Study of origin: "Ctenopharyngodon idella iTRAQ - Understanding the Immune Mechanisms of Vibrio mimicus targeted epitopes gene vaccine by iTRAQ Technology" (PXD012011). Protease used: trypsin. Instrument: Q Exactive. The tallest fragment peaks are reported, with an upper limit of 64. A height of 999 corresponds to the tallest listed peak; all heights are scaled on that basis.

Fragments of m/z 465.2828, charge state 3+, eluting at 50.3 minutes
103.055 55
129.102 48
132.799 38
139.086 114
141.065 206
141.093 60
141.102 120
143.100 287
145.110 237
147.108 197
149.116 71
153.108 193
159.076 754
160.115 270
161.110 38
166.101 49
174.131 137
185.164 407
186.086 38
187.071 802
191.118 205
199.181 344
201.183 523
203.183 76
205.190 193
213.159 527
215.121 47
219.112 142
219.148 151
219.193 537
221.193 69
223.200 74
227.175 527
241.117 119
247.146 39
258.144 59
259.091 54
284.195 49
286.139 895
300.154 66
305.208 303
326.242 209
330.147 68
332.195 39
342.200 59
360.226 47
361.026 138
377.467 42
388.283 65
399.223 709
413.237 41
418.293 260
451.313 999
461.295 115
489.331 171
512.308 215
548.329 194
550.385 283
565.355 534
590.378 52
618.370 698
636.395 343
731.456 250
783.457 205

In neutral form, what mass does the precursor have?
Multiplying (m/z − 1.00728) by 3 gives a neutral mass of 1392.827 Da.

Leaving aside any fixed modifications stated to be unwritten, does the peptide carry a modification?
Yes. To report: an iTRAQ 8-plex tag on K10.

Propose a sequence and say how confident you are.
1. DAVLLVFANK[+304.2054] - 99%

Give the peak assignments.
a2	159.076
b2	187.071
a3	258.144
internal AVL	284.195
b3	286.139
internal VLL	326.242
internal LVF	360.226
b4	399.223
y1	451.313
b5	512.308
y2-NH3	548.329
y2	565.355
y3	636.395
y4	783.457

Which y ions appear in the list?
y1, y2, y3 and y4.